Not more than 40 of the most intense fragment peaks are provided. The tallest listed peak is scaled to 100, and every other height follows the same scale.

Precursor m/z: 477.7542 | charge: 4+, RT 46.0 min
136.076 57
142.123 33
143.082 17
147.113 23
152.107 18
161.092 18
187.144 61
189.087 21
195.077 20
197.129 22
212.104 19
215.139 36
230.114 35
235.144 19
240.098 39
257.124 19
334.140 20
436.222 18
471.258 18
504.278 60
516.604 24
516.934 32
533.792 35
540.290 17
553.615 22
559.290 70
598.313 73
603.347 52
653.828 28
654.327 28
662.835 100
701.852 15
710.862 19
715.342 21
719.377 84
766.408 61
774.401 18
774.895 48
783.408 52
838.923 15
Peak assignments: {"y1": 147.113, "y4": 540.290, "y8 2+": 533.792, "y9 2+": 598.313, "y10 2+": 662.835, "y11 2+": 719.377, "y12 2+": 783.408, "b2": 215.139, "b4": 471.258, "y10-H2O 2+": 653.828, "y10-NH3 2+": 654.327, "y11-NH3 2+": 710.862, "y12-H2O 2+": 774.401, "y12-NH3 2+": 774.895, "y13-NH3 2+": 838.923, "b2-H2O": 197.129, "a2": 187.144, "int TQ-H2O": 212.104, "int TQ": 230.114, "int QQ": 257.124}
Rank 1: LTQQLEEERIQHQQK (prob. 0.99)
Modifications: none | Calculated mass: 1906.9861 Da | Mass error: +0.8 ppm | Bond coverage: 8 of 14 | Protein: Shootin-1 (SHTN1, A0MZ66) | Protein positions: 272-286

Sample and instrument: Species in the dataset: Homo sapiens and Mus musculus. Digestion enzyme: trypsin. Instrument used: Q Exactive.